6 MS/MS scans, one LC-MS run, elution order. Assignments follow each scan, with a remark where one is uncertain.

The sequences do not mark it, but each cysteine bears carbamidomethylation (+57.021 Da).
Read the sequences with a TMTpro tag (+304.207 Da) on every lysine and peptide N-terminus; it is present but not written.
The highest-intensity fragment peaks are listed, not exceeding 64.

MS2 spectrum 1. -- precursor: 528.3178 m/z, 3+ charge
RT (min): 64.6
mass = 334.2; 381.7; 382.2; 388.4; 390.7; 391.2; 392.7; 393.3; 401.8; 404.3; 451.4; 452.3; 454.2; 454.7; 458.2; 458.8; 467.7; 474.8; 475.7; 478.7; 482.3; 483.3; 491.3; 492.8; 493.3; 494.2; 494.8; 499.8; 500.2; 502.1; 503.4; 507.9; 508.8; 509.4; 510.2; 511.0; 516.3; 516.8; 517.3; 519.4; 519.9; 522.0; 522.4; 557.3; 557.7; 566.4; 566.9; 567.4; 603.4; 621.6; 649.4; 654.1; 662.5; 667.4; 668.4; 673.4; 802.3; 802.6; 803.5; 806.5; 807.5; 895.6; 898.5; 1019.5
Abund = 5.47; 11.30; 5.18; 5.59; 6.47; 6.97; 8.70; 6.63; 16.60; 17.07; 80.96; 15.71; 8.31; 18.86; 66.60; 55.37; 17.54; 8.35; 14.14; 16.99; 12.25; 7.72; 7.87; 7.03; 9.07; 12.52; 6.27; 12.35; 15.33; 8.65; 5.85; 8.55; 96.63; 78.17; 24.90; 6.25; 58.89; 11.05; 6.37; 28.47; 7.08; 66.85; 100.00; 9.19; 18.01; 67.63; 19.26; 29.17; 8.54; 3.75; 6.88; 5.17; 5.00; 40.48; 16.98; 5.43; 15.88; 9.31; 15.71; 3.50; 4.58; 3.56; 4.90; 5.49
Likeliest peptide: VPATELTDK isolated at M+1
Probability correct: 0.99
Theoretical neutral mass: 1580.9271 Da | Bond coverage: 6 of 8 | From protein: Putative drug exporters of the RND superfamily (KY5_0283c, A0A291Q0P6) | Order not fixed by the main ion series: P2-T4
Annotated peaks: 334.2 y(3)++, 381.7 y(4)-H2O++, 390.7 y(4)++, 392.7 b(5)-H2O++, 401.8 b(5)++, 404.3 b(1), 451.4 y(1), 452.3 y(1) M+1, 458.2 b(6)++, 499.8 b(7)-H2O++, 508.8 b(7)++, 522.0 p-H2O+++, 566.4 y(2), 649.4 y(3)-H2O, 667.4 y(3), 668.4 y(3) M+1, 673.4 b(4)

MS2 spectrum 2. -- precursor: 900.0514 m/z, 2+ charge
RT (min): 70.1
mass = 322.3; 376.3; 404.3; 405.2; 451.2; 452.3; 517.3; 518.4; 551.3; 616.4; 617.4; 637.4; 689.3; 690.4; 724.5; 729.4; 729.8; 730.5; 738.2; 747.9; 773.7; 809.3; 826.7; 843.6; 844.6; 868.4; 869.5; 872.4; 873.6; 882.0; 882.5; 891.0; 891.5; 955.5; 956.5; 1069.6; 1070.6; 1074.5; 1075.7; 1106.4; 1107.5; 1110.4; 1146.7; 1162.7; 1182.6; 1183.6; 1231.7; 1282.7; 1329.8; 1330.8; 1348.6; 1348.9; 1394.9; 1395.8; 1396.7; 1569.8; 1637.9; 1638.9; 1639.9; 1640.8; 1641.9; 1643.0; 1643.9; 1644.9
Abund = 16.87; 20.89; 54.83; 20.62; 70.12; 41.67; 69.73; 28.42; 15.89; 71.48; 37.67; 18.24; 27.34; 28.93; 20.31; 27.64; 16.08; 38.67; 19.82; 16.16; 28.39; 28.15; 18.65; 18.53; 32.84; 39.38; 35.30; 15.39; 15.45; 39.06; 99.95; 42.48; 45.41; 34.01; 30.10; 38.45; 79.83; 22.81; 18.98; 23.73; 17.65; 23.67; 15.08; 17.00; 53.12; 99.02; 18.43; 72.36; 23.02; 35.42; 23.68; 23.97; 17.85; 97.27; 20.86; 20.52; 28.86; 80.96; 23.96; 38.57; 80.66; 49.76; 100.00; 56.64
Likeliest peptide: VLVLNSGSSSVK isolated at M+1
Probability correct: 0.90
Other candidates: VLVLN[Deamidated]SGSSSVK (0.05)
The extra dalton could be deamidation or an isotope peak.
Theoretical neutral mass: 1797.0857 Da | Bond coverage: 9 of 11 | From protein: Acetate kinase (ackA, A0A291QG80) | Order not fixed by the main ion series: G7-S8, S10-V11
Annotated peaks for the leading candidate: 376.3 a(1), 404.3 b(1), 405.2 b(1) M+1, 451.2 y(1), 517.3 b(2), 518.4 b(2) M+1, 616.4 b(3), 617.4 b(3) M+1, 637.4 y(3), 724.5 y(4), 729.4 b(4), 843.6 b(5), 868.4 y(6), 891.0 p-H2O++, 891.5 p-NH3++, 955.5 y(7), 1069.6 y(8), 1074.5 b(8), 1075.7 b(8) M+1, 1182.6 y(9), 1231.7 b(10)-NH3, 1329.8 b(11)-H2O, 1330.8 b(11)-NH3, 1394.9 y(11)

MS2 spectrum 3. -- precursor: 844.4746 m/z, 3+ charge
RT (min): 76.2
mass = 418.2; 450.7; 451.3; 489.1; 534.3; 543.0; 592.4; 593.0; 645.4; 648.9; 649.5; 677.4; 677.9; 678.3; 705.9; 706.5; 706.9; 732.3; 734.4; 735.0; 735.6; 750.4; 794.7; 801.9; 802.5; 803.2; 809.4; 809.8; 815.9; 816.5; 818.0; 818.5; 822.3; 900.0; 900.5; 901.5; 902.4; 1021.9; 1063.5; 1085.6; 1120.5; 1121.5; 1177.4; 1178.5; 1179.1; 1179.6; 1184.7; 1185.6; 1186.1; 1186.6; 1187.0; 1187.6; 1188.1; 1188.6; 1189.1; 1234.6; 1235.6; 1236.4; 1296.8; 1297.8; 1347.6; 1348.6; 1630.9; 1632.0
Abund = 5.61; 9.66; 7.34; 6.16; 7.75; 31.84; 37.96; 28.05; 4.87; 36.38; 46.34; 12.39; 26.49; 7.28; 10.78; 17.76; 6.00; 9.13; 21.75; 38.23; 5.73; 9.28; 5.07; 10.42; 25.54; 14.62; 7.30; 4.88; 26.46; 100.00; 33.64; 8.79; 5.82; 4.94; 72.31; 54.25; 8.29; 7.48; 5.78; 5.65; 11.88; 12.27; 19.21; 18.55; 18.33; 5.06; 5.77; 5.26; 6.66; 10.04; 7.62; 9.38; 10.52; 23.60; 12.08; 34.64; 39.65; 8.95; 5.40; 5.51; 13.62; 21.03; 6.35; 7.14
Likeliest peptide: RPGVGIVTVLGGGYPASGVAGADR isolated at M+1
Probability correct: 0.99
Theoretical neutral mass: 2529.3988 Da | Bond coverage: 14 of 23 | From protein: L-gulono-1,4-lactone oxidase (KY5_1402, A0A291Q3T0) | Order not fixed by the main ion series: R1-T8, P15-A16, G18-V19
Annotated peaks: 418.2 y(4), 450.7 y(10)++, 489.1 y(5), 543.0 b(8)++, 592.4 b(9)++, 645.4 y(7), 648.9 b(10)++, 677.9 b(11)++, 705.9 b(12)++, 732.3 y(8), 734.4 b(13)++, 815.9 b(14)++, 900.5 y(10), 1021.9 b(19)++, 1063.5 y(11), 1085.6 b(21)++, 1120.5 y(12), 1121.5 b(22)++, 1177.4 y(13), 1179.1 b(23)++, 1234.6 y(14), 1296.8 b(10), 1297.8 b(10) M+1, 1347.6 y(15), 1630.9 b(14), 1632.0 b(14) M+1

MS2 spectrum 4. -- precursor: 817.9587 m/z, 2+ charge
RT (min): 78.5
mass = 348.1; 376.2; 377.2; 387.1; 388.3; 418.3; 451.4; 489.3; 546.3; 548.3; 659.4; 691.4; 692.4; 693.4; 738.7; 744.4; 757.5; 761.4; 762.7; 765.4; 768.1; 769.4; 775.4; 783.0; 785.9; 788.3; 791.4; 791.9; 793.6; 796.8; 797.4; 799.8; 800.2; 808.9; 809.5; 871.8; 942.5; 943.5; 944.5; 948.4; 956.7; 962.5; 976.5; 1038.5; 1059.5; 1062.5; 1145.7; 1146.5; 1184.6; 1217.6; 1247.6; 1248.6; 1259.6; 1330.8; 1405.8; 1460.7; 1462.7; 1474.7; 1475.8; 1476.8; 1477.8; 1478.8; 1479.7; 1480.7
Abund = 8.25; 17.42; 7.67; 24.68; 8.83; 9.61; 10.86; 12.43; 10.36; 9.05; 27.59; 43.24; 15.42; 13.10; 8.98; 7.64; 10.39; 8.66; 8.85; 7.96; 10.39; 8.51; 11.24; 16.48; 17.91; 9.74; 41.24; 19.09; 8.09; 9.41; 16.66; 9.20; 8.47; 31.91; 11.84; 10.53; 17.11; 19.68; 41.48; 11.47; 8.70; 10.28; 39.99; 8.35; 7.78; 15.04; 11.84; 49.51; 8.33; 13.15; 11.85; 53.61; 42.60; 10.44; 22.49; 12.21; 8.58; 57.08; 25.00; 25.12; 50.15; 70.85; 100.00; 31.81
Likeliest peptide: ALSDEQ[Deamidated]IADLVR
Probability correct: 0.30
Other candidates: none of these (0.70)
Annotated peaks: 376.2 b(1), 387.1 y(3), 388.3 y(3) M+1, 489.3 b(2), 548.3 a(3), 691.4 b(4), 692.4 b(4) M+1, 797.4 y(7)-H2O, 808.9 p-H2O++, 944.5 y(8), 1059.5 y(9), 1062.5 b(7), 1146.5 y(10), 1248.6 b(9), 1259.6 y(11), 1460.7 b(11)

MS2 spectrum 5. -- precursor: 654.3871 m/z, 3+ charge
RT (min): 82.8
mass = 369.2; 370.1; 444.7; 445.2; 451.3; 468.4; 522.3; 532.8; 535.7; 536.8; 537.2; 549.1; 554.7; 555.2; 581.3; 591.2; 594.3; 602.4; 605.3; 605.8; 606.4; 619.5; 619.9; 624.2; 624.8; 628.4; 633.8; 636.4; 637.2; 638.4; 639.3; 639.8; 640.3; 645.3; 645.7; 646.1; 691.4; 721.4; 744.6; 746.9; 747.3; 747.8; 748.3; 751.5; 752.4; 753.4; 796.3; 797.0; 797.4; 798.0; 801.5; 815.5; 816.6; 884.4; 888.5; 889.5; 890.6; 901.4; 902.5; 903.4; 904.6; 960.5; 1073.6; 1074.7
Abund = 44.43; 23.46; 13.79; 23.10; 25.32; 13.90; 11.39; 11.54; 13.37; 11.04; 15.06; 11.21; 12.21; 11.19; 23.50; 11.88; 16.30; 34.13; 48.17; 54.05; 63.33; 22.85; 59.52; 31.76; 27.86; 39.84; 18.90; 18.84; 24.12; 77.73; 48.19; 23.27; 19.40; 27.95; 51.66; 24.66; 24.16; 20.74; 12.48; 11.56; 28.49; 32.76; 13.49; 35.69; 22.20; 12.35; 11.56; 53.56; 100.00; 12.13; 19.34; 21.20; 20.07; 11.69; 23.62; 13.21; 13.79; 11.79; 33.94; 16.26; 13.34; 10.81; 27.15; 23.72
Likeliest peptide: VATPAAWAHLGLVPPR isolated at M+1
Probability correct: 0.99
Theoretical neutral mass: 1959.1379 Da | Bond coverage: 8 of 15 | From protein: Holliday junction branch migration complex subunit RuvB (ruvB, A0A291Q3I0) | Order not fixed by the main ion series: V1-A5, W7-A8, P14-R16
Annotated peaks: 369.2 y(3), 444.7 y(8)++, 451.3 y(4)-NH3, 468.4 y(4), 581.3 y(5), 605.8 b(9)++, 638.4 y(6), 744.6 b(5), 746.9 b(12)++, 751.5 y(7), 752.4 y(7) M+1, 797.0 b(13)++, 815.5 b(6), 888.5 y(8), 889.5 y(8) M+1

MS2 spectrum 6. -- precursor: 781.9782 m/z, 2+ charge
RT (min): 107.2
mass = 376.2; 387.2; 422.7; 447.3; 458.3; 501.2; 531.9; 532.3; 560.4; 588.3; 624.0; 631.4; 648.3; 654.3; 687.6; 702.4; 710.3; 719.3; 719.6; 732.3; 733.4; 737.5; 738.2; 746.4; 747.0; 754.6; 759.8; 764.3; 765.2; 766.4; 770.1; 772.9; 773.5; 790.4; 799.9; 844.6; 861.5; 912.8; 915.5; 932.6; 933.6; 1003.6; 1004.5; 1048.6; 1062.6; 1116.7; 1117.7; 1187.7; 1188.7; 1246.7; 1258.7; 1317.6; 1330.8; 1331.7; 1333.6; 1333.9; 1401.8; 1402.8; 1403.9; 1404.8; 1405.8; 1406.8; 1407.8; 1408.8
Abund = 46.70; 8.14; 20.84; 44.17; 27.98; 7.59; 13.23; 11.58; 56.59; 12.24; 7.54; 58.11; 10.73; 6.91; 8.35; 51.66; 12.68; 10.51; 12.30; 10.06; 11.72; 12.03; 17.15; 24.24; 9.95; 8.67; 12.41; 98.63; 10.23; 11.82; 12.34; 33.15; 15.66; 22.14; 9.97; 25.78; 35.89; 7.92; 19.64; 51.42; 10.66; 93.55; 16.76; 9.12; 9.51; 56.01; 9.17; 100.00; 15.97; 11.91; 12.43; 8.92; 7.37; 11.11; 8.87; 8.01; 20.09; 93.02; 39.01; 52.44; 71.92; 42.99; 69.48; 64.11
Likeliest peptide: AALAAAAAFLAAAR
Probability correct: 0.90
Theoretical neutral mass: 1561.9265 Da | Mass error: +9.8 ppm | Bond coverage: 11 of 13 | From protein: Cobalamin biosynthesis protein CobG (KY5_6082, A0A291QH12) | Order not fixed by the main ion series: L10-A11, A13-R14
Annotated peaks: 376.2 b(1), 447.3 b(2), 501.2 y(5), 532.3 a(3), 560.4 b(3), 631.4 b(4), 648.3 y(6), 702.4 b(5), 772.9 p-H2O++, 790.4 y(8), 844.6 b(7), 861.5 y(9), 915.5 b(8), 932.6 y(10), 933.6 y(10) M+1, 1003.6 y(11), 1004.5 y(11) M+1, 1062.6 b(9), 1116.7 y(12), 1117.7 y(12) M+1, 1187.7 y(13), 1188.7 y(13) M+1, 1246.7 b(11), 1317.6 b(12)

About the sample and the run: The sample was obtained from Streptomyces formicae. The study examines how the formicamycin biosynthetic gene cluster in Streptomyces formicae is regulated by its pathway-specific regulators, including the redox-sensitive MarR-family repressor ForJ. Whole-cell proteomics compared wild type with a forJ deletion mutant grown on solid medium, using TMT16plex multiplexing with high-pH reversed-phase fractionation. Sample conditions: material: whole-cell biomass; medium: SFM agar; time: 5 days growth. Peptides were generated by digestion with trypsin. The peptide ions were fragmented by CID; the mass spectrometer was Orbitrap Eclipse. Fragment masses are of low resolution, good to about 0.5 m/z.